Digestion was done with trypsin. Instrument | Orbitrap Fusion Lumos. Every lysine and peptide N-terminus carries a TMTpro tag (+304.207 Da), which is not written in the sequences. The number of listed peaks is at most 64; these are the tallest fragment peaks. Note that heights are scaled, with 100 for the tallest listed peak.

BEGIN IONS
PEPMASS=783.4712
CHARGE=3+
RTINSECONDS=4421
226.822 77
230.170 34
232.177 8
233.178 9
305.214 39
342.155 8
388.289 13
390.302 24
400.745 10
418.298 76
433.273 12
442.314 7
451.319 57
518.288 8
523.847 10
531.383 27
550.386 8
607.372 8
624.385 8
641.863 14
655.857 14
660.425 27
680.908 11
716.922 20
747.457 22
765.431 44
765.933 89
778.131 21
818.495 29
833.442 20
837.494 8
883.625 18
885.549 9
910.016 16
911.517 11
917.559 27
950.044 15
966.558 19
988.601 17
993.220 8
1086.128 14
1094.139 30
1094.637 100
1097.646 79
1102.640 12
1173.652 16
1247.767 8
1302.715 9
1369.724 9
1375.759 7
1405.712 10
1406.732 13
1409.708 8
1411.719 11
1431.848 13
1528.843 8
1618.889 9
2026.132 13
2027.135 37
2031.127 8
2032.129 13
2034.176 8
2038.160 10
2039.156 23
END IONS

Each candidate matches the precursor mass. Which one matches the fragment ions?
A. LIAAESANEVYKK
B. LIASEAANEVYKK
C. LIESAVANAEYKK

LIESAVANAEYKK, candidate C.

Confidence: near certain, 99%
Assigned peaks:
mz,ion
305.21,cleaved tag
390.30,a1+
418.30,b1+
442.31,y2++
451.32,y1+
523.85,y3++
531.38,b2+
660.43,b3+
680.91,y6++
747.46,b4+
818.50,b5+
883.63,y2+
917.56,b6+
988.60,b7+
1102.64,b8+
1302.72,b10+
1431.85,y7+